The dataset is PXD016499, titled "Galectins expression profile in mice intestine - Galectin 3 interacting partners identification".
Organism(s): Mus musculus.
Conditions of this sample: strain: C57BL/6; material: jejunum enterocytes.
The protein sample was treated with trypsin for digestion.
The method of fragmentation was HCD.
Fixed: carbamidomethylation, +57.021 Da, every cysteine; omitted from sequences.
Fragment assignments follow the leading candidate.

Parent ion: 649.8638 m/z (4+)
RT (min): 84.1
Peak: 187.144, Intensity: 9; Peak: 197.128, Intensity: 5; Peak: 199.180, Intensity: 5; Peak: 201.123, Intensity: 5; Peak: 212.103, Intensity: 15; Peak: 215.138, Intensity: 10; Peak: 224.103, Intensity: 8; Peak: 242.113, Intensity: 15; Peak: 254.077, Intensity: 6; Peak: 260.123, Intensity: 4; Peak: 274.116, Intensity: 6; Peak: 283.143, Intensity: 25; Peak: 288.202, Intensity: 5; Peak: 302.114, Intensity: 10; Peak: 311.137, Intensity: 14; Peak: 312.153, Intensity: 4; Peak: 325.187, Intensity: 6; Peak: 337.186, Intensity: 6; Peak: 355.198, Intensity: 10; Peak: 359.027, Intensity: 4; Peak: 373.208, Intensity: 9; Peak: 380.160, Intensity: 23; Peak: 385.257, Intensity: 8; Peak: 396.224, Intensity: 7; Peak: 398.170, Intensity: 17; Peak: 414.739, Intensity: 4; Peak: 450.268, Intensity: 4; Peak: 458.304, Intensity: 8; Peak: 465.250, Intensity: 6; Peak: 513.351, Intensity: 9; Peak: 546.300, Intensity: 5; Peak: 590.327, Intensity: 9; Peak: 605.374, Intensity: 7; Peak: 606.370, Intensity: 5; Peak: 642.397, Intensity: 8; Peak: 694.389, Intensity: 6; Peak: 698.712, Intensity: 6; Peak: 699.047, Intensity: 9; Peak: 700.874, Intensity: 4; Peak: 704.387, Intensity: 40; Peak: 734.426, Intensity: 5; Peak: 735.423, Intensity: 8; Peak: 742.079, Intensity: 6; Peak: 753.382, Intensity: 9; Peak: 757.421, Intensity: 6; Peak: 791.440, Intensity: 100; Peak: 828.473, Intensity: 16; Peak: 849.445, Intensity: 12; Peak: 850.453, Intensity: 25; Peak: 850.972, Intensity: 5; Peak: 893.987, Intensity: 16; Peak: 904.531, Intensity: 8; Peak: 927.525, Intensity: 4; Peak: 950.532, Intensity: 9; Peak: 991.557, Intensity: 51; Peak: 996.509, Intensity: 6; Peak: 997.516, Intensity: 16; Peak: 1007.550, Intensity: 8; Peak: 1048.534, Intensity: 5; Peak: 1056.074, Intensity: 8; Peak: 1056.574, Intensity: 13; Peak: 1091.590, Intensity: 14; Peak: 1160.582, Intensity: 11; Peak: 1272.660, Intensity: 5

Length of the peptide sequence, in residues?
23 amino acid residues.

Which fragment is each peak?
288.202 [y2 +LR] | 385.257 [y3 +P] | 513.351 [y4 +K] | 642.397 [y5 +E] | 828.473 [y6 +W] | 414.739 [y6++] | 927.525 [y7 +V] | 1272.660 [y10 +DET] | 700.874 [y11++ +K] | 757.421 [y12++ +L] | 893.987 [y15++ +SSV] | 950.532 [y16++ +L] | 1007.550 [y17++ +N] | 1056.074 [y18++ +P] | 704.387 [y18+++] | 742.079 [y19+++ +I] | 260.123 [b3 +GTT] | 373.208 [b4 +L] | 242.113 [b3-H2O] | 355.198 [b4-H2O] | 325.187 [internal IPN] | 1056.574 [y18++ M+1]

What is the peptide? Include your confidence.
GTTLIPNLSSVLKDETVWEKPLR, 99%

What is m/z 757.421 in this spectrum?
m/z 757.421 is due to y12++, that is, the last 12 residues (LKDETVWEKPLR), charge 2+.

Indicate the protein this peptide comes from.
Cytochrome P450 2D26 (Cyp2d26, Q8CIM7), residues 395 to 417.